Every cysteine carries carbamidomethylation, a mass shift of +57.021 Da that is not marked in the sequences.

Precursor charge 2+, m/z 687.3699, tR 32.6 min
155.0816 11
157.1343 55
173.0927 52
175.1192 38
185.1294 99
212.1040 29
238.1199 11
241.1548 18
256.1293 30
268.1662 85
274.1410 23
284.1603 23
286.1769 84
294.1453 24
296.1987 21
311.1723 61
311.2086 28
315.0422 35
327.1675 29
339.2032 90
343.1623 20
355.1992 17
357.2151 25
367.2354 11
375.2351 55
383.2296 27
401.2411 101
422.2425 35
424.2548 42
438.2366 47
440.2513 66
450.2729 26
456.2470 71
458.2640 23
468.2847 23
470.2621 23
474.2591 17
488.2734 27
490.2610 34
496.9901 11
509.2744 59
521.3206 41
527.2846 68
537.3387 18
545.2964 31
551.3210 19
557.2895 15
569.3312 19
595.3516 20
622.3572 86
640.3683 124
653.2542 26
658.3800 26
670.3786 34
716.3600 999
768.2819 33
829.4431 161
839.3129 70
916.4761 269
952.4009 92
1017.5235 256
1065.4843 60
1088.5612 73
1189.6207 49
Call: LATATSLPEDTVR, probability 0.99
PTMs: none; Error: +4.0 ppm; Cleavages seen: 9 of 12; Protein's organism: Homo sapiens; Order not shown by the fragments: L1-A2, P8-E9, T11-V12
Ion assignments: internal AT-H2O = 155.0816 | a_2 = 157.1343 | internal AT = 173.0927 | y_1 = 175.1192 | b_2 = 185.1294 | internal TAT-H2O = 256.1293 | b_3-H2O = 268.1662 | internal TAT = 274.1410 | b_3 = 286.1769 | b_4-H2O = 339.2032 | b_4 = 357.2151 | y_3 = 375.2351 | b_5-H2O = 440.2513 | b_5 = 458.2640 | y_4 = 490.2610 | b_6-H2O = 527.2846 | b_6 = 545.2964 | b_7-H2O = 640.3683 | b_7 = 658.3800 | y_6 = 716.3600 | y_7 = 829.4431 | y_8 = 916.4761 | y_9 = 1017.5235 | y_10 = 1088.5612 | y_11 = 1189.6207

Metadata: Sample organism: Homo sapiens. Digestion protease: trypsin. Fragmentation type: HCD.